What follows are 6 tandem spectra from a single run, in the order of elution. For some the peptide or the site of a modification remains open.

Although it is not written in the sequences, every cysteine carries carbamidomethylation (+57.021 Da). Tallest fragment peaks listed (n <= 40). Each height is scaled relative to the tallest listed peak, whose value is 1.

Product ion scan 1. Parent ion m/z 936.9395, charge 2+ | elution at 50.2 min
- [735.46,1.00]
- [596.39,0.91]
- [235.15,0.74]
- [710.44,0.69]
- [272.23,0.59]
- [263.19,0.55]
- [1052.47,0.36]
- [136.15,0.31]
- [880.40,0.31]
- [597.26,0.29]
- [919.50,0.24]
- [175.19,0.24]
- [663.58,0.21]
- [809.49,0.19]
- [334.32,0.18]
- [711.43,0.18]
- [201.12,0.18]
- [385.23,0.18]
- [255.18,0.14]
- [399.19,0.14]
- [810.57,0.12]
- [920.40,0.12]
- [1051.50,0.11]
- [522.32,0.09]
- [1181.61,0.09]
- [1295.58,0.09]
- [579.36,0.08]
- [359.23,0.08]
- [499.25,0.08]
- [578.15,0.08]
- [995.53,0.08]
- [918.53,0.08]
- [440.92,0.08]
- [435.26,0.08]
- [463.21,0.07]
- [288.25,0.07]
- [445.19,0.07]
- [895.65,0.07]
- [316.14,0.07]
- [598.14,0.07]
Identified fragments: y_1 at 175.19, y_2 at 272.23, y_3 at 385.23, y_4 at 499.25, y_5 at 596.39, y_6 at 710.44, y_7 at 809.49, y_8 at 880.40, y_8^2+ at 440.92, y_9 at 995.53, y_10 at 1052.47, y_11 at 1181.61, y_12 at 1295.58, b_2 at 263.19, b_3 at 334.32, b_4 at 463.21, b_5 at 578.15, y_2-NH3 at 255.18, y_5-NH3 at 579.36, b_3-H2O at 316.14, b_4-H2O at 445.19, a_2 at 235.15, a_4 at 435.26, y_5 13C at 597.26, y_6 13C at 711.43, y_7 13C at 810.57
Match: YVAEDNEGN[+0.9840]AVNPNLPR [very likely, 95%]
Intensity explained: 70%; Observed mass: 1871.864 Da; Order taken from the database: Y1-V2

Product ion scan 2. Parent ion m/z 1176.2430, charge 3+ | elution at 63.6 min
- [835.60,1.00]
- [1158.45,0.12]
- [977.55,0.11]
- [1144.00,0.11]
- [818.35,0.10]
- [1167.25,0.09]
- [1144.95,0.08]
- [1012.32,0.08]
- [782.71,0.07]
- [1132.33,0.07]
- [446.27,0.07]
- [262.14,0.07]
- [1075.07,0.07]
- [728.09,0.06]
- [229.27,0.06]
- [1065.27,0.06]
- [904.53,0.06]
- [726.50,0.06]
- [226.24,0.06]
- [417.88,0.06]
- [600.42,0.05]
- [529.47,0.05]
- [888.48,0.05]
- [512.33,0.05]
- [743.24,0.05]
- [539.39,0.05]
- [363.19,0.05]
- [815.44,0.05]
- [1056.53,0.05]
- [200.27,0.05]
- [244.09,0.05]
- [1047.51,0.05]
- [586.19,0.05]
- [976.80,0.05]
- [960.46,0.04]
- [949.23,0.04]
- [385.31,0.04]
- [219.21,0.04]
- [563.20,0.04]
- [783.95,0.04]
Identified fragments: y_4^2+ at 262.14, y_15^2+ at 904.53, b_7 at 586.19
Match: AGLSAADYTVQALKSGAIRFACEQPDSGHNHPR isolated at M+2 [toss-up, 60%]; else other [toss-up, 40%]
Observed mass: 3525.707 Da (M+2 peak)

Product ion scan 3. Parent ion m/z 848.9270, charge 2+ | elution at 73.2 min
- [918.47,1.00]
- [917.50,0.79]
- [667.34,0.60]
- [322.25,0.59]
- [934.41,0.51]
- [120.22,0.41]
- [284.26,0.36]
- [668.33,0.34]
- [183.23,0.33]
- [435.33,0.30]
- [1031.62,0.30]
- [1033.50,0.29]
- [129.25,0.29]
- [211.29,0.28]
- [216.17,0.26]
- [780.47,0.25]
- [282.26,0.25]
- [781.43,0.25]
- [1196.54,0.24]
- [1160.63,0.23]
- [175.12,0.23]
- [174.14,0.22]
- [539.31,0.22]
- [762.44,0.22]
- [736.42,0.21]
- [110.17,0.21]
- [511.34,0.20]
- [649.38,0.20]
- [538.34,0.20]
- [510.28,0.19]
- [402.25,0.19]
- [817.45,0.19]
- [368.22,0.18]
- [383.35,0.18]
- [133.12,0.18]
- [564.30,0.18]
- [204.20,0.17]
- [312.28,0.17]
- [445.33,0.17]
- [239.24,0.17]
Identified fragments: y_1 at 175.12, y_2 at 322.25, y_8 at 917.50, b_5 at 538.34, b_6 at 667.34, b_7 at 780.47, b_9 at 934.41, b_3-H2O at 282.26, b_4-H2O at 383.35, b_7-H2O at 762.44, a_5 at 510.28, imm(H) at 110.17, imm(F) at 120.22, b_6 13C at 668.33
Match: ALDTHEIPGIVNDFR [likely, 65%]; else other [long shot, 35%]
Observed mass: 1695.839 Da

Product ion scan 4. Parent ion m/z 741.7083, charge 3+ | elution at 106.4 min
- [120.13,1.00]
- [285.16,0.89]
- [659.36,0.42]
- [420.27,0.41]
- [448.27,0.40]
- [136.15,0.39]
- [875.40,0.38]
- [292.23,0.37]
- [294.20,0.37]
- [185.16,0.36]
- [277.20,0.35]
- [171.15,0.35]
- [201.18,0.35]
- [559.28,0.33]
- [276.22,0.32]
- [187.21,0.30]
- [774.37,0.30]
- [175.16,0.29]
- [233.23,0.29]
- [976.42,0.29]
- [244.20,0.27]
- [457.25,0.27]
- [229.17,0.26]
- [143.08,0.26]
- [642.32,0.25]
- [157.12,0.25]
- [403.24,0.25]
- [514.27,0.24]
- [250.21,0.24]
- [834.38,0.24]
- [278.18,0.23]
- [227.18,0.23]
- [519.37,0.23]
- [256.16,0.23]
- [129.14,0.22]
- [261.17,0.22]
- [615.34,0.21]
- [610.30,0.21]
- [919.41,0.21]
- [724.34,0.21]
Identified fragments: y_1 at 175.16, y_6 at 659.36, y_7 at 774.37, y_8 at 875.40, y_9 at 976.42, b_2 at 229.17, y_1-H2O at 157.12, y_6-NH3 at 642.32, a_2 at 201.18, y_11-NH3^2+ or y_11-H2O^2+ at 610.30, imm(F) at 120.13
Match: LDVNTCGLLLFTTDGELANR isolated at M+1 [very likely, 90%]
Intensity explained: 31%; Observed mass: 2222.103 Da (M+1 peak); Order taken from the database: L1-D2, V3-F11, G15-N19

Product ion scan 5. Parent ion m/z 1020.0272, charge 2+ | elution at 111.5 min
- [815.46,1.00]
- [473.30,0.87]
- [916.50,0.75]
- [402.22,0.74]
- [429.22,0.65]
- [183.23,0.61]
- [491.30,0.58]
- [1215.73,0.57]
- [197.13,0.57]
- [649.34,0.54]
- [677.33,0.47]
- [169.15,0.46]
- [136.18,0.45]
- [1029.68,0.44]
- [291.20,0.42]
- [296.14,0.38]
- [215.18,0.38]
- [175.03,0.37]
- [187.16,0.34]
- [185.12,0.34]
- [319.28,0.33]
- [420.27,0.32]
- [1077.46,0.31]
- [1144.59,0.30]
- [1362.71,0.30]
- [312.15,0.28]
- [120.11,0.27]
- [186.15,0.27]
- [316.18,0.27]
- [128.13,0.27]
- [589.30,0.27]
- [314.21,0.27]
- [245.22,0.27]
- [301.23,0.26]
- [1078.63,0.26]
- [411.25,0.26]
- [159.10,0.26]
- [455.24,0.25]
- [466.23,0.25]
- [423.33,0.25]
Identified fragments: y_1 at 175.03, y_5 at 589.30, y_7 at 815.46, y_8 at 916.50, y_9 at 1029.68, y_10 at 1144.59, y_11 at 1215.73, y_12 at 1362.71, b_2 at 319.28, b_3 at 420.27, b_4 at 491.30, b_5 at 677.33, b_2-H2O at 301.23, b_3-H2O at 402.22, b_4-H2O at 473.30, a_1 at 128.13, a_2 at 291.20, a_5 at 649.34, imm(F) at 120.11, imm(Y) at 136.18, imm(W) at 159.10
Match: [+42.0106]-LYTAWFADLTPETLVTR [very likely, 90%]
Intensity explained: 59%; Observed mass: 2038.040 Da; Order taken from the database: L1-Y2, P11-E12, T13-T16

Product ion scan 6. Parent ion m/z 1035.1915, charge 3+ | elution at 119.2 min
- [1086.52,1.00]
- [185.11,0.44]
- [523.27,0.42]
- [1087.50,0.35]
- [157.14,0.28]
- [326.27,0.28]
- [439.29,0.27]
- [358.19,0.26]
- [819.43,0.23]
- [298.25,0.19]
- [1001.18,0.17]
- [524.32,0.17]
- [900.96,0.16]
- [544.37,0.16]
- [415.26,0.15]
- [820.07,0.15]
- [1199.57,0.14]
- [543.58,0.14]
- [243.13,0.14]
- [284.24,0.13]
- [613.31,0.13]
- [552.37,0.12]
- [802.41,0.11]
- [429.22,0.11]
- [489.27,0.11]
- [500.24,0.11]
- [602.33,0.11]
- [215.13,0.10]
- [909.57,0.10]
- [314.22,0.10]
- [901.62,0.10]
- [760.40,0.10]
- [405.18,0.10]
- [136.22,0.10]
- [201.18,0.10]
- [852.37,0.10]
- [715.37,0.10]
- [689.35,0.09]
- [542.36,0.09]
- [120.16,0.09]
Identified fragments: y_4 at 523.27, y_7 at 852.37, y_9 at 1086.52, y_10 at 1199.57, y_14^2+ at 819.43, y_15^2+ at 900.96, y_17^2+ at 1001.18, b_2 at 185.11, b_3 at 298.25, b_5 at 542.36, b_6 at 613.31, b_7 at 760.40, b_10^2+ at 552.37, a_2 or y_1-H2O at 157.14, imm(F) at 120.16, y_4 13C at 524.32, y_9 13C at 1087.50
Match: AILEDAFETIAEYPVEIIPHTIN[+0.9840]GYQR [very likely, 85%]; else other [long shot, 15%]
Intensity explained: 57%; Protein match: Uncharacterized protein (SPN3US_0254, G5DEZ7); Observed mass: 3102.553 Da; Order taken from the database: A1-I2, E4-D5, E8-I10, A11-E12, P14-I17, P19-H20, T21-N23, G24-R27

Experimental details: Biological source: Salmonella phage SPN3US. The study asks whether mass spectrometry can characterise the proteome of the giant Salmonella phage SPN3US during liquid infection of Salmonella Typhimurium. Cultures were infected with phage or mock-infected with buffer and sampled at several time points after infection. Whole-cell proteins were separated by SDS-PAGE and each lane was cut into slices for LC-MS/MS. Protein cleavage by trypsin. The measurements were made on Orbitrap Fusion Lumos. Fragment m/z values are accurate only to about 0.5.